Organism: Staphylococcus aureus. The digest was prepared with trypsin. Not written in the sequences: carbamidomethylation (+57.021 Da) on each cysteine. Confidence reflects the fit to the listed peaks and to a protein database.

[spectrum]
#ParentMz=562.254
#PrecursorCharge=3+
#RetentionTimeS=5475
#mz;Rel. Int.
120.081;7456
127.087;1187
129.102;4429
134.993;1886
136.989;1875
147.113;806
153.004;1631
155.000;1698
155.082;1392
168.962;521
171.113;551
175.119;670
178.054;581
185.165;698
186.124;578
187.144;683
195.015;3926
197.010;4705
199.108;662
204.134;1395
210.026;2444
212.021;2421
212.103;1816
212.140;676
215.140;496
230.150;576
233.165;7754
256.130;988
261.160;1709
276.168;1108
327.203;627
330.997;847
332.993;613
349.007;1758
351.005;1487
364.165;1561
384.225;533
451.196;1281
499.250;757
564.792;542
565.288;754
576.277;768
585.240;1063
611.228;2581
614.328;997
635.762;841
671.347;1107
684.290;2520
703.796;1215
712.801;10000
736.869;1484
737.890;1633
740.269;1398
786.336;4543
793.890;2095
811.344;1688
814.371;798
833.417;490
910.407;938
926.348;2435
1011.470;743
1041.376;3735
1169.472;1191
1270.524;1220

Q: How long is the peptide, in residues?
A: Residue count: 14.

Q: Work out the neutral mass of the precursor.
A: 1683.740 Da, from (m/z − 1.00728) × 3.

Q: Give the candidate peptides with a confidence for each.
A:
  IFGPTKDWECSCGK	99%

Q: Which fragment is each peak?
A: {"y1 +K": 147.113, "y2 +G": 204.134, "y3 +C": 364.165, "y4 +S": 451.196, "y5 +C": 611.228, "y6 +E": 740.269, "y7 +W": 926.348, "y8 +D": 1041.376, "y9 +K": 1169.472, "y9++": 585.240, "y10 +T": 1270.524, "y10++": 635.762, "y11++ +P": 684.290, "y12++ +G": 712.801, "y13++ +F": 786.336, "b2 +IF": 261.160, "y1-H2O": 129.102, "y2-H2O": 186.124, "y12-H2O++": 703.796, "a2": 233.165, "int. GP-CO": 127.087, "int. GP": 155.082, "int. PT-CO": 171.113, "int. PT": 199.108, "int. TK-H2O": 212.140, "int. TK": 230.150, "int. GPT": 256.130, "int. PTK": 327.203, "int. GPTK": 384.225, "imm. F": 120.081}